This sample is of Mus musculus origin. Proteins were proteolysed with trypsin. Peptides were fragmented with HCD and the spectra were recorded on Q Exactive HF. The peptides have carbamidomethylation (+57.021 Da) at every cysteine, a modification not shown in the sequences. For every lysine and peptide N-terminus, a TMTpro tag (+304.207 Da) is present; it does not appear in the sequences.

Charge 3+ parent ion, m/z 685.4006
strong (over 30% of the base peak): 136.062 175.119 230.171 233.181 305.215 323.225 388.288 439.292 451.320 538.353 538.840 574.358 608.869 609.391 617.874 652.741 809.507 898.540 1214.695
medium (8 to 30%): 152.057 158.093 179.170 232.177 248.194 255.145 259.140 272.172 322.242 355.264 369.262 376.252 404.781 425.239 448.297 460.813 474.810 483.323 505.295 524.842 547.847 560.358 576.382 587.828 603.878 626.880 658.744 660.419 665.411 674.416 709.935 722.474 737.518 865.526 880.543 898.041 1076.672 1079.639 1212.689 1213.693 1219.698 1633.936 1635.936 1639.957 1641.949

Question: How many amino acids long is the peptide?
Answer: The peptide has 11 residues.

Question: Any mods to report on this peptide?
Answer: Yes. The peptide carries the following: phosphorylation on S3.

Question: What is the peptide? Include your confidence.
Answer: KAS(+79.97)AQASLASK (0.99)

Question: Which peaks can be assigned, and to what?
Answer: 451.320 -> y(1); 538.353 -> y(2); 609.391 -> y(3); 722.474 -> y(4); 809.507 -> y(5); 880.543 -> y(6); 1079.639 -> y(8); 737.518 -> b(1); 369.262 -> b(1)(2+); 404.781 -> b(2)(2+); 587.828 -> b(5)(2+); 1219.698 -> y(10)-98; 439.292 -> b(3)-98(2+); 474.810 -> b(4)-98(2+); 1076.672 -> b(5)-98; 538.840 -> b(5)-98(2+); 574.358 -> b(6)-98(2+); 617.874 -> b(7)-98(2+); 674.416 -> b(8)-98(2+); 709.935 -> b(9)-98(2+); 652.741 -> precursor-98(3+); 305.215 -> intact tag